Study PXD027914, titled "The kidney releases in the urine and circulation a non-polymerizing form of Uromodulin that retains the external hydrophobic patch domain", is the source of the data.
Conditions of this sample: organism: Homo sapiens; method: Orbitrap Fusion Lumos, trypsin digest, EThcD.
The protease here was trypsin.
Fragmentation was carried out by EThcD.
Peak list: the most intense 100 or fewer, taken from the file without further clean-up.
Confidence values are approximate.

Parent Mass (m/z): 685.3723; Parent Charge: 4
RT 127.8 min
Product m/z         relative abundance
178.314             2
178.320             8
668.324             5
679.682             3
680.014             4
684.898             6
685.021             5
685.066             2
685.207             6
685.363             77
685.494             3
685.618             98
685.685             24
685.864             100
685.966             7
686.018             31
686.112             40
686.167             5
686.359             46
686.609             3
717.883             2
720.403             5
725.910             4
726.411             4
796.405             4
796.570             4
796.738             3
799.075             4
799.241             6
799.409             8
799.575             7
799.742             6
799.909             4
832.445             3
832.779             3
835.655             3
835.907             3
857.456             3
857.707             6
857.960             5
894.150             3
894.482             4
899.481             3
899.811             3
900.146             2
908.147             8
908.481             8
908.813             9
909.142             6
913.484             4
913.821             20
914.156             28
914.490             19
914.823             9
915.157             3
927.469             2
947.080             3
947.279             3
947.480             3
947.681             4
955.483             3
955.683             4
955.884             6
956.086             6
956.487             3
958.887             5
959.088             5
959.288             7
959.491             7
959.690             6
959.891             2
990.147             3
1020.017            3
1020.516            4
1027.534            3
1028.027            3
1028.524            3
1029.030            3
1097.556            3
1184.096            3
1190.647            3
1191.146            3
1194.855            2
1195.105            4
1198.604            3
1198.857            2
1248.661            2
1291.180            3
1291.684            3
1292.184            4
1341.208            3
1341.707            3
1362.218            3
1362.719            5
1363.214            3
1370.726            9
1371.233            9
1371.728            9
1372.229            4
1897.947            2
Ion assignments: z(8) 947.480; c(10) 1097.556; c(24)^2+ 1291.180; p^4+ 685.363; p^3+ 913.484; p^4+ iso1 685.618; p^4+ iso2 685.864; p^4+ iso3 686.112; c(24)^2+ iso1 1291.684; c(24)^2+ iso2 1292.184
Peptide matches:
#1 LDDKVVHSADLIALDAVEEGGIFRR (85%)
Modified residues: none
Formula: C120H196N34O39
Theoretical neutral mass: 2737.4399 Da
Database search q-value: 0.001
Precursor neutral mass: 2737.460 Da
Order taken from the database: L1-D10, L11-V17, E18-R24